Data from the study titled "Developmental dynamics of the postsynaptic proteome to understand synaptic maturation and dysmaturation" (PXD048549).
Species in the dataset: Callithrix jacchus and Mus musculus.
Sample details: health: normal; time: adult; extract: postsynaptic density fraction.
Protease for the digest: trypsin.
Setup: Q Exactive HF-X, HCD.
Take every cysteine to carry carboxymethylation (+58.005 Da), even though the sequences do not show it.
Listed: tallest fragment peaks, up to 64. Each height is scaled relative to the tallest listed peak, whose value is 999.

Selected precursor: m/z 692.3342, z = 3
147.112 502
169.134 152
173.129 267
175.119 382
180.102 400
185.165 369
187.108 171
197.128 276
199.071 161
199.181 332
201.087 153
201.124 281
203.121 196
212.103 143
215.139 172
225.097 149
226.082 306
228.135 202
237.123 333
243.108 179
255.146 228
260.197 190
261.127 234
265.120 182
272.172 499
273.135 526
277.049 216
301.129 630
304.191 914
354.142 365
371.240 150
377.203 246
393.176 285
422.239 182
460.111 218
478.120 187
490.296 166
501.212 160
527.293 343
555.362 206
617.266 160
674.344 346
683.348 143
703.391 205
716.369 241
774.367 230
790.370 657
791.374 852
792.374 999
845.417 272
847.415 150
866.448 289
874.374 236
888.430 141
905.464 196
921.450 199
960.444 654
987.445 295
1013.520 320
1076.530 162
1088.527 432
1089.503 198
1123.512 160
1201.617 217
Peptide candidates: {"HYTSQQELKDECALVPR": 0.99}
Modified residues: only the fixed ones | Error: +0.9 ppm | Cleavages seen: 11 of 16 | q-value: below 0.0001 | Residues the ladder does not order: H1-Y2, T3-Q5, Q6-E7, A13-L14
Fragment assignments: 175.119 -> y1, 255.146 -> y2-NH3, 272.172 -> y2, 273.135 -> a2, 301.129 -> b2, 371.240 -> y3, 555.362 -> y5, 617.266 -> b5, 716.369 -> y6, 845.417 -> y7, 874.374 -> b7, 960.444 -> y8, 987.445 -> b8, 1088.527 -> y9, 1201.617 -> y10